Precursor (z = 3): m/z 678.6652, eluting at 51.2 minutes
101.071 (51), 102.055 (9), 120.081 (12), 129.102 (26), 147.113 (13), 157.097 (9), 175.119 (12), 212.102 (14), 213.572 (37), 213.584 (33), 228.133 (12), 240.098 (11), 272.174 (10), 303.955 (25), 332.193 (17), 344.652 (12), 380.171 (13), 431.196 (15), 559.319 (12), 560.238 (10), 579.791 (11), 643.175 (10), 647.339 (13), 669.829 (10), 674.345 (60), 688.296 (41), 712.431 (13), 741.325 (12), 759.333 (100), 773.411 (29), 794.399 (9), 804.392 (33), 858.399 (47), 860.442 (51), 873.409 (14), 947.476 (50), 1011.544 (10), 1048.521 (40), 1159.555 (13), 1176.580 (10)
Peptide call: SPM[Oxidation]VEQAVQTSSVDNLNAK
Certainty: 98%
Close rivals: none close
Mods: oxidation on M3
Molecular formula: C83H140N24O33S
Calculated monoisotopic mass: 2032.9735 Da
Precursor mass error: +0.1 ppm
Share of listed intensity explained: 70%
Backbone bonds with an ion: 13 of 18
Protein's organism: Mus musculus
Residues whose order the peaks leave open: S1-V4, N15-L16, N17-A18
Annotation:
759.333	b7
674.345	y6
101.071	Imm-Q
860.442	y8
947.476	y9
858.399	b8
688.296	b6
1048.521	y10
773.411	y7
129.102	y1-H2O
332.193	y3
431.196	b4
1159.555	y11-NH3
147.113	y1
228.133	int VQ
559.319	y5
741.325	b7-H2O
579.791	y11-H2O²⁺
560.238	b5
1176.580	y11
794.399	b8-CH4SO
102.055	Imm-E
157.097	a2

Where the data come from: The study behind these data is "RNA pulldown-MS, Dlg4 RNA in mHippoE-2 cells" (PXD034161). Derived from Mus musculus. Experimental condition: strain: mHippoE-2; material: hippocampal cell line lysate; extract: RNA pulldown, streptavidin-agarose, biotin elution. Peptides were generated by digestion with trypsin. Tandem mass spectra were obtained on Q Exactive HF.